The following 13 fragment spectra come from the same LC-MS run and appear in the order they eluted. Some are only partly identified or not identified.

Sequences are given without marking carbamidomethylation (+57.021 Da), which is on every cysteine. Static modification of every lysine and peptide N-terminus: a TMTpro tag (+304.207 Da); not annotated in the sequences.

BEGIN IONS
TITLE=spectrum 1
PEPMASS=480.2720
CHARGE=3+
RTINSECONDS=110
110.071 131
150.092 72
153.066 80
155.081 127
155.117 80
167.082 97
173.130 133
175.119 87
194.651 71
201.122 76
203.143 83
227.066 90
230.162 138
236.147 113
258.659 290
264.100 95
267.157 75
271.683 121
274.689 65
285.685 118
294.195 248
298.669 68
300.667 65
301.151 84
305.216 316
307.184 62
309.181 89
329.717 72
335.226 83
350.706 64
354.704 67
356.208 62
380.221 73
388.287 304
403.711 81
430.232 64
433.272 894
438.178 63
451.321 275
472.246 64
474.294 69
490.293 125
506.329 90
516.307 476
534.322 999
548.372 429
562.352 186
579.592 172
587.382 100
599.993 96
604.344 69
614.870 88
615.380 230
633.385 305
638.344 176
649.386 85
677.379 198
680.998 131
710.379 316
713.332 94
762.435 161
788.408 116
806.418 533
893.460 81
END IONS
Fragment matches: {"y1": 451.321, "y2": 562.352, "y3": 677.379, "y4": 806.418, "y4^2": 403.711, "b1": 433.272, "b2": 534.322, "b3": 633.385, "b4": 762.435, "y4-18": 788.408, "b2-18": 516.307, "b3-18": 615.380, "a2": 506.329, "int. TV-28": 173.130, "int. TV": 201.122, "int. DE[Dehydrated]": 227.066, "intact tag": 305.216}
Possible identities:
1) QTVEDE[Dehydrated]K	0.55
2) QTVED[Dehydrated]EK	0.35
Protein's organism: Homo sapiens

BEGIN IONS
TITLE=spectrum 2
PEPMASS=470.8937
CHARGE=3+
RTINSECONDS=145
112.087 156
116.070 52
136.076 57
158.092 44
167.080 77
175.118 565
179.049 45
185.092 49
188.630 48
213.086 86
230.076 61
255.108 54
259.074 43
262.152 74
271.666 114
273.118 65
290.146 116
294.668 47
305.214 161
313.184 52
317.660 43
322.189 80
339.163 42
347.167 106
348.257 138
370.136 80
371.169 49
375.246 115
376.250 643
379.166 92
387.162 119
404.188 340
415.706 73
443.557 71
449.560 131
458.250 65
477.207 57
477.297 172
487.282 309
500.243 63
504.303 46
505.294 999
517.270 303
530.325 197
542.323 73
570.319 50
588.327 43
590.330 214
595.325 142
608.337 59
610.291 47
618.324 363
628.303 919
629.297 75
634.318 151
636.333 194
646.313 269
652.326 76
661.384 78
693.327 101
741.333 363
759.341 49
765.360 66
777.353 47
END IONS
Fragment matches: {"y1": 175.118, "y2": 290.146, "y3": 404.188, "y4": 517.270, "y5": 646.313, "y6": 777.353, "b1": 376.250, "b2": 487.282, "b3": 634.318, "b4": 765.360, "y1-17": 158.092, "y2-17": 273.118, "y3-17": 387.162, "y4-17": 500.243, "y5-18": 628.303, "y6-18": 759.341, "b3-64": 570.319, "a1": 348.257, "prec-64^3": 449.560, "int. ND": 230.076, "int. E[Dehydrated]M[Oxidation]": 259.074, "Imm-R-17": 112.087, "intact tag": 305.214}
Possible identities:
1) AE[Dehydrated]M[Oxidation]MELNDR	0.85
Protein's organism: Homo sapiens
Order not shown by the fragments: none

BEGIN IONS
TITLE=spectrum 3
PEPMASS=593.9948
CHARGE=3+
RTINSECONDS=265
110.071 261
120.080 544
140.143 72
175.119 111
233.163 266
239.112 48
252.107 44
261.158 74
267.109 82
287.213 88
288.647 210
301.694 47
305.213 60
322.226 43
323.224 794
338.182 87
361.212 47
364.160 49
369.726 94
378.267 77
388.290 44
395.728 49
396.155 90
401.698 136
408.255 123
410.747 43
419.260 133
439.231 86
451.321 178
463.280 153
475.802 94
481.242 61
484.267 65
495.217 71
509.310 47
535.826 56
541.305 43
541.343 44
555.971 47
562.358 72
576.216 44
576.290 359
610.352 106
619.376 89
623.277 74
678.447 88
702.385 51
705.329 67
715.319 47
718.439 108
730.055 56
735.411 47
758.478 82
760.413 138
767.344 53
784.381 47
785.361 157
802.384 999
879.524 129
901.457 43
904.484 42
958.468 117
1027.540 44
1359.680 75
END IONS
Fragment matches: {"y1": 175.119, "y2": 338.182, "y3": 439.231, "y4": 576.290, "y4^2": 288.647, "y5": 705.329, "y6": 802.384, "y6^2": 401.698, "y7": 901.457, "y8": 958.468, "b6": 879.524, "y6-18": 784.381, "y6-17": 785.361, "int. HT": 239.112, "int. EH": 267.109, "int. PEH": 364.160, "Imm-H": 110.071, "Imm-F": 120.080, "intact tag": 305.213}
Possible identities:
1) LFGTVGVPEHTYR	0.99
Protein's organism: Homo sapiens
Termini: one end was not made by the enzyme
Order not shown by the fragments: L1-V5

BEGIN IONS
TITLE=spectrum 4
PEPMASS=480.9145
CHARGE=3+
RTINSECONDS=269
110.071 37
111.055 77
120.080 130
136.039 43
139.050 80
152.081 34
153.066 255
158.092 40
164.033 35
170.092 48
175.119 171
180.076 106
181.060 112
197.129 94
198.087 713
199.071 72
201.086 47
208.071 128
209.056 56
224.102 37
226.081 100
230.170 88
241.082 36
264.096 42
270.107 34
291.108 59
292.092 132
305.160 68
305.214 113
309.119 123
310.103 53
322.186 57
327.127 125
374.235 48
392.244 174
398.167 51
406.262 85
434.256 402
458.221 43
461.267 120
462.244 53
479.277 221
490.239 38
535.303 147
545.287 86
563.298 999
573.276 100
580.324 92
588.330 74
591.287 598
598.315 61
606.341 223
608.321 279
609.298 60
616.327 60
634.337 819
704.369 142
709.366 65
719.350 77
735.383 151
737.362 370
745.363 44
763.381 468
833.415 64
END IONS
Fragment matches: {"y1": 175.119, "y2": 322.186, "y4": 462.244, "y5": 591.287, "y6": 704.369, "y7": 833.415, "b1": 392.244, "b2": 479.277, "b3": 608.321, "b4": 737.362, "y1-17": 158.092, "y2-17": 305.160, "y5-18": 573.276, "b2-18": 461.267, "b4-18": 719.350, "a3": 580.324, "a4": 709.366, "int. ES[Dehydrated]A": 270.107, "Imm-F": 120.080, "intact tag": 305.214}
Possible identities:
1) SSEEIES[Dehydrated]AFR	0.85
Protein's organism: Homo sapiens
Order not shown by the fragments: S7-A8

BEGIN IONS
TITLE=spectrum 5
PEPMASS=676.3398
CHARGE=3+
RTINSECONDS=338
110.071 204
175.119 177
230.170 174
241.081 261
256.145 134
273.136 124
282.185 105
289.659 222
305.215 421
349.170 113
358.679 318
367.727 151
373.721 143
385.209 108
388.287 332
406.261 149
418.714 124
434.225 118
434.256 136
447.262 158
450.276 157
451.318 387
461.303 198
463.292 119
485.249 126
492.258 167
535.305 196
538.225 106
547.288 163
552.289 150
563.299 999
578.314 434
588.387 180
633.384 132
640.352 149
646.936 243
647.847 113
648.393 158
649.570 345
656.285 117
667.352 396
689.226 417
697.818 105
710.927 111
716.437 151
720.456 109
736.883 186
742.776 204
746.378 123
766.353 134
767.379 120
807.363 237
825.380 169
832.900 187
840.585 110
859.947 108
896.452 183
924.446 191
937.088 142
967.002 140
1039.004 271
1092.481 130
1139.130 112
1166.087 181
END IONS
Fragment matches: {"y1": 451.318, "y3^2": 367.727, "y6^2": 552.289, "b2": 463.292, "b3": 578.314, "b5": 825.380, "b6": 924.446, "b5-18": 807.363, "a6": 896.452, "intact tag": 305.215}
Possible identities:
1) SADCSVEE[Dehydrated]EPWK	0.10
2) SADCSVEEE[Dehydrated]PWK	0.10
3) SADCSVE[Dehydrated]EEPWK	0.10

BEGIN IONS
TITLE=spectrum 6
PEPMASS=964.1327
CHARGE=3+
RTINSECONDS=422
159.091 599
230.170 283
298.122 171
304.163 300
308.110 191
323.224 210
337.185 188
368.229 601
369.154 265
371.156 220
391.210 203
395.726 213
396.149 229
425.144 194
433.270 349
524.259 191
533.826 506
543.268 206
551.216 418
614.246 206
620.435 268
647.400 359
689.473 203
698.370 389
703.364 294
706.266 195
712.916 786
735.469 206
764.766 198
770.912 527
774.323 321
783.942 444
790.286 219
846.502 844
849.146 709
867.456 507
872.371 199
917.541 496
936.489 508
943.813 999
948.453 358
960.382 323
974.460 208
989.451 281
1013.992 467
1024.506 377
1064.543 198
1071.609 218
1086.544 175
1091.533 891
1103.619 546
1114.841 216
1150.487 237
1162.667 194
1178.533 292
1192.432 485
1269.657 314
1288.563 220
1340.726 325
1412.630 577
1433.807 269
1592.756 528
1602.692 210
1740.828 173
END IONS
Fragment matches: {"y2": 304.163, "y11": 1412.630, "b1": 433.270, "b3": 647.400, "b5": 846.502, "b6": 917.541, "b7": 1103.619, "Imm-W": 159.091}
Possible identities:
1) QITAQAWDGTTDYQ[Deamidated]VEETSRER with an M+1 precursor	0.65

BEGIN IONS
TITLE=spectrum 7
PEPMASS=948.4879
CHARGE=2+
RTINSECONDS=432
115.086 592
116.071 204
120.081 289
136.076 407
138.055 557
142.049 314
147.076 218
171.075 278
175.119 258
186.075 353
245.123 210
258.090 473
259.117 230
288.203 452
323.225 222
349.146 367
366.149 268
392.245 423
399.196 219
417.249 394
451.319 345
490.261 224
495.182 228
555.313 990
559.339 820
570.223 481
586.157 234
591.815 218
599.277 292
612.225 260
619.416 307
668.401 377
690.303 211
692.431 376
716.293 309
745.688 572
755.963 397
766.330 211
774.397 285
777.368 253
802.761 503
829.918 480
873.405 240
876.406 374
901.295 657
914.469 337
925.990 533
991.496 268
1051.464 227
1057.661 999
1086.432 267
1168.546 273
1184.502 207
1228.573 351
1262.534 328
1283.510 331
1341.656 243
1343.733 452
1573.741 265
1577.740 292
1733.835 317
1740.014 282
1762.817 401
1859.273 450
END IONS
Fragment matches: {"y1": 175.119, "y2": 288.203, "y3": 417.249, "y6": 774.397, "y10": 1228.573, "y11": 1341.656, "b1": 392.245, "b2": 555.313, "b3": 668.401, "Imm-Y": 136.076}
Possible identities:
1) SYIPQNDDELELR	0.99
Protein's organism: Homo sapiens
Termini: one end was not made by the enzyme
Order not shown by the fragments: P4-D7, D8-L10

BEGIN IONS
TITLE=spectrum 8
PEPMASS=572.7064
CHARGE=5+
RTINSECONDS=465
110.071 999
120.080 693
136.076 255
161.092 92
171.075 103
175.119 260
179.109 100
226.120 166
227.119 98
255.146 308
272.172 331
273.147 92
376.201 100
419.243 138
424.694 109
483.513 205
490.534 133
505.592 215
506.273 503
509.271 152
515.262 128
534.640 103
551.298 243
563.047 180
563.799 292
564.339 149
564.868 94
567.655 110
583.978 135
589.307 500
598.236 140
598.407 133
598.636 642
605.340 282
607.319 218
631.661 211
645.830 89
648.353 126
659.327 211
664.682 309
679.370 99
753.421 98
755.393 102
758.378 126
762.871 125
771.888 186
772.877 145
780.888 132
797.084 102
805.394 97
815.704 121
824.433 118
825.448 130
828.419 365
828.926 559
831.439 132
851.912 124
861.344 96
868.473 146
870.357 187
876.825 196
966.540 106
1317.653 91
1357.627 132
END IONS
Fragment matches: {"y1": 175.119, "y2": 272.172, "y3": 419.243, "y4": 506.273, "y5": 607.319, "y8": 966.540, "b2": 605.340, "b5^2": 509.271, "b7": 1317.653, "b7^2": 659.327, "b9^2": 771.888, "b10^2": 828.419, "y2-17": 255.146, "y5-18": 589.307, "b9-18^2": 762.871, "int. PQ": 226.120, "Imm-H": 110.071, "Imm-F": 120.080, "Imm-Y": 136.076, "b10^2 iso1": 828.926}
Possible identities:
1) HYFHQHYPQLHVVLFTSFPR with an M+2 precursor	0.99
Protein's organism: Homo sapiens
Order not shown by the fragments: H1-Y2, F3-Q5, H6-Y7, P8-Q9, H11-V12, V13-F15

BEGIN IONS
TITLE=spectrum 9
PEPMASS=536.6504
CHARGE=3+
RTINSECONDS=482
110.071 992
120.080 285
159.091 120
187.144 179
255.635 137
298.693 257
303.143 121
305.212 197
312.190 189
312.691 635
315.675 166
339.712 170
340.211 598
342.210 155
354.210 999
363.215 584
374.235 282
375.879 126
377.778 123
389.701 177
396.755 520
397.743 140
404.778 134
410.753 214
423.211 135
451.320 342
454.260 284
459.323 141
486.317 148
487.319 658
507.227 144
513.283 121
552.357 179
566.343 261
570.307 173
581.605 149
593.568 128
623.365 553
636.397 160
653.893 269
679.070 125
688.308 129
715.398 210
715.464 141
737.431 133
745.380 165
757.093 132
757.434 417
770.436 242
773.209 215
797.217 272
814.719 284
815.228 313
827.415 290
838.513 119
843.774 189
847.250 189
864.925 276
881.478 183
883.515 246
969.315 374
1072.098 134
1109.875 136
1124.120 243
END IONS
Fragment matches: {"y1": 451.320, "y2": 566.343, "y3": 623.365, "y3^2": 312.190, "y4": 770.436, "y5": 883.515, "b1": 374.235, "b2": 487.319, "b3^2": 312.691, "b4^2": 363.215, "b5": 838.513, "b4-18^2": 354.210, "b5-18^2": 410.753, "b8-18^2": 570.307, "a2": 459.323, "Imm-H": 110.071, "Imm-F": 120.080, "intact tag": 305.212}
Possible identities:
1) S[Dehydrated]LHTLFGDK	0.90
Protein's organism: Homo sapiens
Order not shown by the fragments: none

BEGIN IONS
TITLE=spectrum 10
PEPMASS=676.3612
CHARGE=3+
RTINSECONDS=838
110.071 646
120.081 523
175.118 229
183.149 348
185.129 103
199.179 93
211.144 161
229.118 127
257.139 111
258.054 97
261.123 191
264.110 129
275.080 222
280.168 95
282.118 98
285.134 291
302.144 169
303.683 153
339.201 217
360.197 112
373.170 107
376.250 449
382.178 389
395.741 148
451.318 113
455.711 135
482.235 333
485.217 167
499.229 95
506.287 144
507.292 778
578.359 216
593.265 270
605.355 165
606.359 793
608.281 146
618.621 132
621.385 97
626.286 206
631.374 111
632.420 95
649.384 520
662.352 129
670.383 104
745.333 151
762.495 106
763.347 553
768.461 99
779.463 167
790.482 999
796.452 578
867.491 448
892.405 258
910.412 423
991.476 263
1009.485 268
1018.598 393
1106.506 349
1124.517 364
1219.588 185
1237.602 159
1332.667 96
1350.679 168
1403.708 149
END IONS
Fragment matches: {"y1": 175.118, "y4": 482.235, "y6": 763.347, "y6^2": 382.178, "y7": 910.412, "y7^2": 455.711, "y8": 1009.485, "y9": 1124.517, "y10": 1237.602, "y11": 1350.679, "b1": 376.250, "b2": 507.292, "b3": 606.359, "b5": 790.482, "b7": 1018.598, "y3-17": 302.144, "y5-17": 593.265, "y6-18": 745.333, "y6-18^2": 373.170, "y7-18": 892.405, "y8-18": 991.476, "y9-18": 1106.506, "y10-18": 1219.588, "y11-18": 1332.667, "y12-18": 1403.708, "a3": 578.359, "int. AL": 185.129, "int. ID": 229.118, "int. H[Oxidation]Q": 282.118, "Imm-H": 110.071, "Imm-F": 120.081}
Possible identities:
1) AMVALIDVFH[Oxidation]QYSGR	0.55

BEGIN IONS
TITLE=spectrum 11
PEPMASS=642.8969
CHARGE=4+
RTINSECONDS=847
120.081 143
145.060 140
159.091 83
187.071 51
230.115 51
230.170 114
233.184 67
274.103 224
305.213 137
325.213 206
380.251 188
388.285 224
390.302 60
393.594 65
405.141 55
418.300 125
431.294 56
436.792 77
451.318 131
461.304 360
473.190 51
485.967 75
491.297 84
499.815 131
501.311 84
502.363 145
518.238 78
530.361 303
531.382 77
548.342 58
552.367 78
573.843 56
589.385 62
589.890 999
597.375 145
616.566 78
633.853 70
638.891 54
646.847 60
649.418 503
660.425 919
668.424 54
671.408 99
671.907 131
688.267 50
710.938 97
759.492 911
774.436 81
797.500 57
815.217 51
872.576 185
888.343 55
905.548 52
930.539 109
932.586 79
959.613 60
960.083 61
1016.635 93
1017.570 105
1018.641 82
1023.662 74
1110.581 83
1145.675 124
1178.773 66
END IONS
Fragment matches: {"y1": 451.318, "y2": 552.367, "y3": 649.418, "y3^2": 325.213, "y5": 1178.773, "y5^2": 589.890, "y5^3": 393.594, "y6^3": 431.294, "b1": 418.300, "b2": 531.382, "b3": 660.425, "b4": 759.492, "b5": 872.576, "b6": 959.613, "b7": 1016.635, "b8": 1145.675, "b12^2": 960.083, "a1": 390.302, "int. SG": 145.060, "int. GE": 187.071, "int. SGE": 274.103, "int. SGEM": 405.141, "int. PK-28": 502.363, "int. PK": 530.361, "intact tag": 305.213}
Possible identities:
1) LLEVLSGEMLPKPTK with an M+1 precursor	0.99
Protein's organism: Homo sapiens
Order not shown by the fragments: P11-K12

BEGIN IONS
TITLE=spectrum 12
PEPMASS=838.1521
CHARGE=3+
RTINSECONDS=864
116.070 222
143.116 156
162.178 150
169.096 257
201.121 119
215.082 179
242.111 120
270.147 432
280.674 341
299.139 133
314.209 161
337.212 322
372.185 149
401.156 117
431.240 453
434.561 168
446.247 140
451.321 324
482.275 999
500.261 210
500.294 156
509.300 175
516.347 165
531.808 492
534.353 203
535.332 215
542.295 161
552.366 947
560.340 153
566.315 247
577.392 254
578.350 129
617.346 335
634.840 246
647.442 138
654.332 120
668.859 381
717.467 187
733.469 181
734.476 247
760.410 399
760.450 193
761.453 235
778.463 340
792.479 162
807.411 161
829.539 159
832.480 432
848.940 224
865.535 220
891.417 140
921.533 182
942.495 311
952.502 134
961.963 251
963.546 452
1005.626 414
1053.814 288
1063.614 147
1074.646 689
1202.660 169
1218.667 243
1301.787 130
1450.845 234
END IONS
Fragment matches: {"y1": 451.321, "y2": 534.353, "y3": 647.442, "y4": 734.476, "y7": 1005.626, "y12": 1450.845, "b3": 578.350, "b5": 778.463, "b7": 963.546, "y2-18": 516.347, "y5-18": 829.539, "y8-18": 1074.646, "b3-18": 560.340, "b5-18": 760.450, "b10-18": 1218.667, "prec-17^3": 832.480, "int. LSL": 314.209}
Possible identities:
1) ATTLSNAVSSLASTGLSLT[Dehydrated]K	0.30
2) ATTLSNAVSSLASTGLS[Dehydrated]LTK	0.05

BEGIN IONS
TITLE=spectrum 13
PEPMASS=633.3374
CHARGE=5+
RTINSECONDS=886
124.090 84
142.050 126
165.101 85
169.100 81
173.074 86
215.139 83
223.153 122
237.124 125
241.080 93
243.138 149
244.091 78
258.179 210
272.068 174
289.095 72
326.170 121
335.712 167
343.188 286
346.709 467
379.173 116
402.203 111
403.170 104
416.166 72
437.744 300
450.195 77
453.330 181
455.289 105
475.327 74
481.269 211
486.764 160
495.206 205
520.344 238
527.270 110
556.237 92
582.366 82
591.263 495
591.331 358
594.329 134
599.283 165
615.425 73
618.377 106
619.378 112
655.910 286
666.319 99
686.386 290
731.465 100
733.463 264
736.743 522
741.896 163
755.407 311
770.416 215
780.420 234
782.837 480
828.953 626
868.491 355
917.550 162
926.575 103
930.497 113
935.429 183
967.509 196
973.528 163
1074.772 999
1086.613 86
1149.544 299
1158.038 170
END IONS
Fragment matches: {"y5": 591.263, "y10": 1149.544, "b6^2": 486.764, "b13^2": 828.953, "b12-18^2": 770.416}
Possible identities:
1) IVGCTHITAQTAVLIETLCALGAQCR with an M+2 precursor	0.60

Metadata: Material from Homo sapiens was analysed. Conditions of this sample: run type: fraction series; material: spinal cord tissue; extract: high-pH reversed-phase peptide fraction; fraction: 43. Enzyme used for proteolysis: trypsin. Instrument = Orbitrap Astral; fragmentation = HCD.